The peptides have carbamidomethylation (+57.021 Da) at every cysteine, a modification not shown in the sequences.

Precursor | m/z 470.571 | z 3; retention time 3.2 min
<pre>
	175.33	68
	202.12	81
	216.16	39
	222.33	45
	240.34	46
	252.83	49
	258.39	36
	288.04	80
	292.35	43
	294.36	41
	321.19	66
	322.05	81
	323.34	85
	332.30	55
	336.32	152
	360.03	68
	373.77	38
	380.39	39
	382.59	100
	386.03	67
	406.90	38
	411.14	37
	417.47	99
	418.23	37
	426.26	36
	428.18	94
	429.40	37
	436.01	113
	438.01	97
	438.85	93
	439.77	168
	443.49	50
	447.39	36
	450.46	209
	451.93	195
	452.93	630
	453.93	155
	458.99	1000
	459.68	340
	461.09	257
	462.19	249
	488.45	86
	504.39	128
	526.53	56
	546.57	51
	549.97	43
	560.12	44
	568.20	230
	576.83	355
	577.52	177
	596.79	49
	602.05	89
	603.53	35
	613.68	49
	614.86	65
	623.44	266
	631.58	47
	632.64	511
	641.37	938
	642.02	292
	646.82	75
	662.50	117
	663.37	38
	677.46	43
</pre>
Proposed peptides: {"KETGSGSTGTSGGKR": "very strong"}
Theoretical neutral mass: 1408.6906 Da
Bond coverage: 7 of 14
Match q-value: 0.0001
Measured neutral mass: 1408.691 Da
Fragment ions: 175.33 -> y1 +R, 417.47 -> y4 +GGK, 504.39 -> y5 +S, 662.50 -> y7 +GT, 382.59 -> y8^2 +T, 576.83 -> y13^2, 641.37 -> y14^2 +E, 428.18 -> y14^3, 258.39 -> b2 +KE, 632.64 -> y14-H2O^2, 488.45 -> b11-H2O^2, 663.37 -> y7 isotope

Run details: The sample was obtained from Verticillium longisporum. Experimental condition: strain: Vl43; material: culture supernatant (exoproteome); medium: simulated xylem medium; time: 4 days in test medium after 4 days pre-culture. The protease here was trypsin. Fragmentation by CID; spectra measured on LTQ Orbitrap Velos. Fragment masses are of low resolution, good to about 0.5 m/z.